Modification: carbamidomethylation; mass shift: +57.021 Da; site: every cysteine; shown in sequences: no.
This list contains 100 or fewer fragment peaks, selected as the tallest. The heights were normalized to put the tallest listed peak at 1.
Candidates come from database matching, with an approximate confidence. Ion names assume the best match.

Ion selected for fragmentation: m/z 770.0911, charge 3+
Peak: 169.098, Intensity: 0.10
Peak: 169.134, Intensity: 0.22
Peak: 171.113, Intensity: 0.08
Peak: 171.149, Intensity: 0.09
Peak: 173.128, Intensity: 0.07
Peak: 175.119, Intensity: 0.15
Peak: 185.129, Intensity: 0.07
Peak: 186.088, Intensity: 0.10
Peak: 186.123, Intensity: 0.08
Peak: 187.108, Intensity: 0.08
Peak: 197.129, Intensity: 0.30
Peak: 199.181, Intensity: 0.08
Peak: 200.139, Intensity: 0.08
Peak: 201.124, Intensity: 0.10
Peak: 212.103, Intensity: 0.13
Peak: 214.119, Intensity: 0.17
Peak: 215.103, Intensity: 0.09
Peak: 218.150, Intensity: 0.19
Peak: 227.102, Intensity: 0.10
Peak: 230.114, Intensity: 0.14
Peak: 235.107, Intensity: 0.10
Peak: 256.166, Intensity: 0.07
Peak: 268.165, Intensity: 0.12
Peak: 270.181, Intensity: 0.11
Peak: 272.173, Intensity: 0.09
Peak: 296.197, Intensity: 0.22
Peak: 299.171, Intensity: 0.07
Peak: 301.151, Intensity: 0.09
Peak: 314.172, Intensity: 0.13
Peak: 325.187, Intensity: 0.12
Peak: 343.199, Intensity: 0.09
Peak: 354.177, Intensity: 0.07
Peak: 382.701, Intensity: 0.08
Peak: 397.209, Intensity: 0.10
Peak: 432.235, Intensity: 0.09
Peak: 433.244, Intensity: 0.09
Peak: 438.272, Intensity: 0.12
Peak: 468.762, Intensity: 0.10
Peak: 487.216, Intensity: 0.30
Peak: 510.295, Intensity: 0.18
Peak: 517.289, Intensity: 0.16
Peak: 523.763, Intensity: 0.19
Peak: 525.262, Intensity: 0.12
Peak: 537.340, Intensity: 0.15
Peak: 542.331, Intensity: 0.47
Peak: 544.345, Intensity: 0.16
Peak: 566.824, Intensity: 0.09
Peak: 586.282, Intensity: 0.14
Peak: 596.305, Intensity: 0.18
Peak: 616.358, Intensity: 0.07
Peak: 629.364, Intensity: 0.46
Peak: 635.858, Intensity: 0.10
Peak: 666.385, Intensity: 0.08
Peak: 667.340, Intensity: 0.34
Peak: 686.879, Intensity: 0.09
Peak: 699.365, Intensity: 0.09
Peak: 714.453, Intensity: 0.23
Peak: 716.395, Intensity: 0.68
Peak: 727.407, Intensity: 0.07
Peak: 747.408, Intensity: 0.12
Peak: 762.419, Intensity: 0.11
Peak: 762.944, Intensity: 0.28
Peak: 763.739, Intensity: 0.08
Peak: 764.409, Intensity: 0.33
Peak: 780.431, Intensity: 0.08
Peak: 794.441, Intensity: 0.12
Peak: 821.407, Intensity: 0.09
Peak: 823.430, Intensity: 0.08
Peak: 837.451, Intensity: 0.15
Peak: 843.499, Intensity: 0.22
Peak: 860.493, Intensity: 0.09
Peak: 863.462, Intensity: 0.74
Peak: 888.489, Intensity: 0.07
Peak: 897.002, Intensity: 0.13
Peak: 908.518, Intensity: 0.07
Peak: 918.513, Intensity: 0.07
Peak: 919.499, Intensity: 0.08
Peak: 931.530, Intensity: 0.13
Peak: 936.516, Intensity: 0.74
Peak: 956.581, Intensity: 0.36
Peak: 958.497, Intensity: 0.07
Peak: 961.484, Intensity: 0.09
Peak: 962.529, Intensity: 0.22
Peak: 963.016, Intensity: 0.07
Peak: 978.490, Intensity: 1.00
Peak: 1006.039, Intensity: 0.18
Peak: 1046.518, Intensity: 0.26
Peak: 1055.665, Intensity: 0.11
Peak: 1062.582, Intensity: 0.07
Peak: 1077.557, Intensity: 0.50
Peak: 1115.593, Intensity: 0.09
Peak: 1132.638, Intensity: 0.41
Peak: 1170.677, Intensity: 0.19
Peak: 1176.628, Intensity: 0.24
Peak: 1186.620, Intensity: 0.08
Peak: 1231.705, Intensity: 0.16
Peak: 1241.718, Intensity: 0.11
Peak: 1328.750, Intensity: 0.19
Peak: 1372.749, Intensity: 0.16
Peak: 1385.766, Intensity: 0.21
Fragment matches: 218.150: y2+ +AK | 542.331: y5+ +PNI | 629.364: y6+ +S | 716.395: y7+ +S | 863.462: y8+ +F | 432.235: y8++ | 978.490: y9+ +D | 1077.557: y10+ +V | 1176.628: y11+ +V | 1372.749: y13+ +PV | 686.879: y13++ | 171.113: b2+ +LG | 270.181: b3+ +V | 438.272: b5+ +PA | 537.340: b6+ +V | 666.385: b7+ +E | 794.441: b8+ +Q | 936.516: b10+ +AA | 1132.638: b12+ +PV | 1231.705: b13+ +V | 200.139: y2-H2O+ | 201.124: y2-NH3+ | 699.365: y7-NH3+ | 918.513: b10-H2O+ | 908.518: a10+ | 764.409: precursor-NH3+++ | 169.098: internal PA | 169.134: internal VP-CO | 185.129: internal IA | 187.108: internal VD-CO | 197.129: internal VP | 212.103: internal PN | 215.103: internal VD | 235.107: internal FS | 268.165: internal VPA | 296.197: internal PVV | 299.171: internal NIA | 314.172: internal VVD | 325.187: internal PNI | 397.209: internal PAVE | 510.295: internal PVVVD | 596.305: internal PAVEQA
First choice: LGVPAVEQAAPVVVDFSSPNIAK
Certainty: 0.99
Error: +1.7 ppm
Share of listed intensity explained: 56%
Cleavages seen: 15 of 22
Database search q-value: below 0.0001
Order taken from the database: L1-G2, P4-A5, P11-V12, P19-I21, A22-K23

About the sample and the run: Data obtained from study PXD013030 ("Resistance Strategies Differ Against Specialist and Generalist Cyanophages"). Sample conditions: organism: Synechococcus; treatment: cyanophage infection. The peptides result from digestion with trypsin. The measurements used Q Exactive as the mass spectrometer and HCD for fragmentation.